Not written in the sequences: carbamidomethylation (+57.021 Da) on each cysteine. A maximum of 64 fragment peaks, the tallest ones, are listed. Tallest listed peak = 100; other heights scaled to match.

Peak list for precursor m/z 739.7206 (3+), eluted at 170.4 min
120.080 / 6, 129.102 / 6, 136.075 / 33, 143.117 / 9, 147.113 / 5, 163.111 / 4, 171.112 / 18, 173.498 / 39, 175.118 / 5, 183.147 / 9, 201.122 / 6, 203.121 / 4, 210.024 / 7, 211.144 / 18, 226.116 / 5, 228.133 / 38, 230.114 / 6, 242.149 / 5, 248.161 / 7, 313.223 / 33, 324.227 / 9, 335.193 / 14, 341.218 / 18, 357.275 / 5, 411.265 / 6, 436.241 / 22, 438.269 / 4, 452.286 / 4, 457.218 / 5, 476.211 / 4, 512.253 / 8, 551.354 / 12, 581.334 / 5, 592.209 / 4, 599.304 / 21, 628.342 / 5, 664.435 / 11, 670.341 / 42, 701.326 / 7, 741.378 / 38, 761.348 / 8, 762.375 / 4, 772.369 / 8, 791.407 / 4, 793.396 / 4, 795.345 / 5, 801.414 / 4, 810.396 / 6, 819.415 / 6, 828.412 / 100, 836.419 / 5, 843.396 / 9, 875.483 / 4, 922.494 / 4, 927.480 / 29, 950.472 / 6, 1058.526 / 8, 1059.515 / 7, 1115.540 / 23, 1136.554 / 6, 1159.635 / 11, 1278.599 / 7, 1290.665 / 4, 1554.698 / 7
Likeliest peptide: VAGLPLISSTYGMVSAAYTSTK - firm, 99%
PTMs: none | Molecular formula: C99H161N23O32S | Theoretical neutral mass: 2216.1399 Da | Mass error: +0.0 ppm | Backbone bonds with an ion: 18 of 21 | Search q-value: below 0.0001 | Protein: Perilipin-3 (Plin3, Q9DBG5) | Residues: 29-50 | Neutral mass: 2216.140 Da
Peak annotations: 828.412 [y8] | 670.341 [y6] | 741.378 [y7] | 228.133 [b3] | 313.223 [a4] | 136.075 [Y immonium] | 927.480 [y9] | 1115.540 [y11] | 436.241 [y4] | 599.304 [y5] | 341.218 [b4] | 171.112 [b2] | 211.144 [internal LP] | 335.193 [y3] | 551.354 [b6] | 664.435 [b7] | 1159.635 [b12] | 143.117 [a2] | 324.227 [internal LPL] | 183.147 [internal LP-CO] | 1058.526 [y10] | 1278.599 [y12] | 248.161 [y2] | 201.122 [internal IS] | 230.114 [internal SAA] | 810.396 [y8-H2O] | 129.102 [y1-H2O] | 242.149 [internal AGL] | 147.113 [y1] | 1290.665 [b13] | 438.269 [b5]

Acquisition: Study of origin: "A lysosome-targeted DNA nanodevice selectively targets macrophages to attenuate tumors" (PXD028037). Organism(s): Mus musculus. Proteolysis was carried out with trypsin. MS/MS on Orbitrap Fusion Lumos, fragmentation by HCD.